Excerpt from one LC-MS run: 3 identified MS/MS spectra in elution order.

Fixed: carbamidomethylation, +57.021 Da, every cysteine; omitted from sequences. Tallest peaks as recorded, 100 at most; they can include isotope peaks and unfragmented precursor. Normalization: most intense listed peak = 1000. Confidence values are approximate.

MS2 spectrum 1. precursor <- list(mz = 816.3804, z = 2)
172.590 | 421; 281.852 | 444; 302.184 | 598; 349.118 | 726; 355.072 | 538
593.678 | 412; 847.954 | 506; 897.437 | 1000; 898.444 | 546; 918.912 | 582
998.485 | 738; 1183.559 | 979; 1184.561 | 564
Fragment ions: 897.437: y9 | 998.485: y10 +T | 1183.559: y12 +NA | 349.118: b3 +SNM(ox) | 898.444: y9 13C | 1184.561: y12 13C
Proposed peptide: SNM(ox)VNATGGAYATTTR as its M+1 isotope (prob. 0.90)
Modified residues: oxidation on M3 | Backbone bonds with an ion: 4 of 15 | Protein's organism: Phaeodactylum tricornutum

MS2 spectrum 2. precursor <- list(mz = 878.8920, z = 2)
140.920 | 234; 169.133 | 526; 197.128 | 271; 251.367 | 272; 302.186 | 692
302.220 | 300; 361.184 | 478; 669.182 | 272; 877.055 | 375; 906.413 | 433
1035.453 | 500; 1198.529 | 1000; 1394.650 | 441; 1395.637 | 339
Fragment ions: 361.184: y3 +EGR | 906.413: y8 | 1035.453: y9 +E | 1198.529: y10 +Y | 1394.650: y12 +PV | 169.133: int. PV-CO | 197.128: int. PV
Proposed peptide: GDSTPVYESTIEDEGR as its M+2 isotope (prob. 0.90)
Modified residues: none | Backbone bonds with an ion: 5 of 15 | Protein's organism: Phaeodactylum tricornutum

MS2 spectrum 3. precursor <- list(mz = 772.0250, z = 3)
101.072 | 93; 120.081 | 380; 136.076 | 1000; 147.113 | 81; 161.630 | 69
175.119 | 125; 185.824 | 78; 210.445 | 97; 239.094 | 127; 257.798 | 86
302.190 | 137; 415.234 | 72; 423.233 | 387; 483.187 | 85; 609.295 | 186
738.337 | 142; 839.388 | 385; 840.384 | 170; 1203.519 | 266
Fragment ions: 175.119: y1 +R | 423.233: y3 +FT | 609.295: y5 +AD | 738.337: y6 +E | 839.388: y7 +T | 1203.519: y11 | 483.187: b6-NH3 | 101.072: a2 | 120.081: immonium F | 136.076: immonium Y | 840.384: y7 13C
Proposed peptide: GAGAENIVSFYGSGYTEADFTR as its M+2 isotope (prob. 0.90)
Modified residues: none | Backbone bonds with an ion: 6 of 21 | Protein's organism: Phaeodactylum tricornutum

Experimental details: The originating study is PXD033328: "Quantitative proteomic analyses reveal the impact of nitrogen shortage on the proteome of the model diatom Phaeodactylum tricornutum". The sample under study is from Phaeodactylum tricornutum. The study provides a reference proteome of the model diatom Phaeodactylum tricornutum under nitrogen shortage. Cells were grown for 7 days in triplicate flasks in nitrogen-rich (10N10P) or nitrate-free (00N10P) artificial seawater medium, and proteomes were compared by label-free quantitative proteomics. Conditions of this sample: strain: Pt1 CCMP2561; material: cells; time: 7 days. Cleaved with trypsin. The mass spectrometer used was Q Exactive HF, with HCD as the fragmentation method.